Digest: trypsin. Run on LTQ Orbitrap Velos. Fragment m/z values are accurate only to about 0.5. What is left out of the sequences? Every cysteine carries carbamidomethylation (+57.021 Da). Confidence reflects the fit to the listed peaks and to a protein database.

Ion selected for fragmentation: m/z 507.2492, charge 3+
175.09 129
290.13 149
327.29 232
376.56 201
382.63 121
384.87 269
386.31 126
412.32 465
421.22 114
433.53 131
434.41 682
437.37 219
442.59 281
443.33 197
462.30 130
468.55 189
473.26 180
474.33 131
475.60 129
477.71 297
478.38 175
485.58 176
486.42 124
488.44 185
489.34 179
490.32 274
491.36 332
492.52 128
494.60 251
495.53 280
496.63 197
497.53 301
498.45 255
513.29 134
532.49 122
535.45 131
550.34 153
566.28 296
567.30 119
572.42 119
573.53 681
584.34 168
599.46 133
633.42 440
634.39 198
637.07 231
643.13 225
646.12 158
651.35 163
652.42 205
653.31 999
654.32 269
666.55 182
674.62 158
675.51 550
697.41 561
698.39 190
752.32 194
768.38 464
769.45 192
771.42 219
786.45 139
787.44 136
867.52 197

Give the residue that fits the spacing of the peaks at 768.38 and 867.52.
The gap is 99.14, which matches valine (V), residue mass 99.07.

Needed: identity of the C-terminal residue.
Arginine, symbol R.

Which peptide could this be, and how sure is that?
GIDQVALAVSEM[Oxidation]DR (confident)

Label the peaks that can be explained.
175.09  y1
290.13  y2
327.29  y5^2
384.87  b8^2
412.32  y7^2
434.41  b9^2
437.37  y3
477.71  b10^2
513.29  b5
566.28  y4
584.34  b6
653.31  y5
654.32  y5 iso1
675.51  y12^2
697.41  b7
698.39  b7 iso1
752.32  y6
768.38  b8
769.45  b8 iso1
867.52  b9

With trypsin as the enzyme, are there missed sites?
No missed sites.